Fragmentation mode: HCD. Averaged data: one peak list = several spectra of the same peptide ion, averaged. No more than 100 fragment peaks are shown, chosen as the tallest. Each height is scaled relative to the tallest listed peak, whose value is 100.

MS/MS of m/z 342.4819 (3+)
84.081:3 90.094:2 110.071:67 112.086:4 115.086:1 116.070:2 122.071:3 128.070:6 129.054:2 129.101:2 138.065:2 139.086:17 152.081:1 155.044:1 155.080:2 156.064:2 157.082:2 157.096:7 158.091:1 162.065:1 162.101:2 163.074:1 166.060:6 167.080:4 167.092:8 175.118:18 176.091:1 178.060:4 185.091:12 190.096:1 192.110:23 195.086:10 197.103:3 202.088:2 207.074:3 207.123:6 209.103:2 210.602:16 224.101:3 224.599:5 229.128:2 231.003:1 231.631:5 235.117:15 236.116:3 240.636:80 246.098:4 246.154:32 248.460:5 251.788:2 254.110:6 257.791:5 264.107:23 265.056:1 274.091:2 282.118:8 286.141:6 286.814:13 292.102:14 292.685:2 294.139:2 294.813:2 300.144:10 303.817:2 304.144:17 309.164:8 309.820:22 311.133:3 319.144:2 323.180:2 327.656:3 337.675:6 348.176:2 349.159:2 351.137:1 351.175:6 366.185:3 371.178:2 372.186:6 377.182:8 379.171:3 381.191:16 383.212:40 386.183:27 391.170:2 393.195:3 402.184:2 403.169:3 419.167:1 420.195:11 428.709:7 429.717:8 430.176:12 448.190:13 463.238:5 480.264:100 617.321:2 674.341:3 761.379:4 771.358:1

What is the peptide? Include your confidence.
S[Phospho]PSGHPHAR
Reliability: confident, 99%
Lower-ranked matches: nothing close

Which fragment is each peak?
175.118 -> y1, 246.154 -> y2, 383.212 -> y3, 192.110 -> y3++, 480.264 -> y4, 240.636 -> y4++, 617.321 -> y5, 309.164 -> y5++, 674.341 -> y6, 337.675 -> y6++, 761.379 -> y7, 381.191 -> y7++, 429.717 -> y8++, 286.814 -> y8+++, 265.056 -> b2, 158.091 -> y1-NH3, 229.128 -> y2-NH3, 366.185 -> y3-NH3, 463.238 -> y4-NH3, 372.186 -> y7-H2O++, 167.080 -> b2-H3PO4, 254.110 -> b3-H3PO4, 311.133 -> b4-H3PO4, 448.190 -> b5-H3PO4, 224.599 -> b5-H3PO4++, 309.820 -> precursor-H3PO4+++, 157.096 -> int(PS-CO), 167.092 -> int(GH-CO), 185.091 -> int(PS), 195.086 -> int(GH), 207.123 -> int(HP-CO), 209.103 -> int(HA), 235.117 -> int(HP), 264.107 -> int(SGH-H2O), 282.118 -> int(SGH), 379.171 -> int(PSGH), 110.071 -> immonium H, 112.086 -> immonium R-NH3, 236.116 -> int(HP) isotope